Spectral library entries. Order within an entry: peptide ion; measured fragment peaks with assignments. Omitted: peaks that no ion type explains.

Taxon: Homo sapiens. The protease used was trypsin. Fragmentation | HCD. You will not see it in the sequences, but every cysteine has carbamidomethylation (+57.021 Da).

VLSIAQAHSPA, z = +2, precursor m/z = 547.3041
173.13,16 [LS-CO internal] 185.17,100 [a2] 187.11,13 [y2] 201.12,12 [LS internal] 209.10,2 [AH internal]
213.16,52 [b2] 225.10,6 [HS internal] 272.16,5 [SIA internal] 274.14,6 [y3] 282.18,20 [b3-H2O]
296.14,5 [AHS internal] 300.19,19 [b3] 341.17,3 [y7++] 385.25,3 [LSIA internal] 393.19,5 [y4-H2O]
395.27,5 [b4-H2O] 397.71,3 [y8++] 408.20,6 [AQAH internal] 411.20,13 [y4] 424.20,5 [QAHS internal]
464.23,4 [y5-H2O] 482.24,9 [y5] 488.77,3 [y10-H2O++] 497.77,3 [y10++] 538.30,3 [p-H2O++]
592.29,6 [y6-H2O] 593.27,2 [y6-NH3] 610.30,12 [y6] 663.32,9 [y7-H2O] 681.33,51 [y7]
776.41,3 [y8-H2O] 794.42,17 [y8] 863.44,19 [y9-H2O] 881.45,96 [y9] 889.49,3 [b9-H2O]
907.50,3 [b9] 994.53,9 [y10]
Estimated probability: 0.99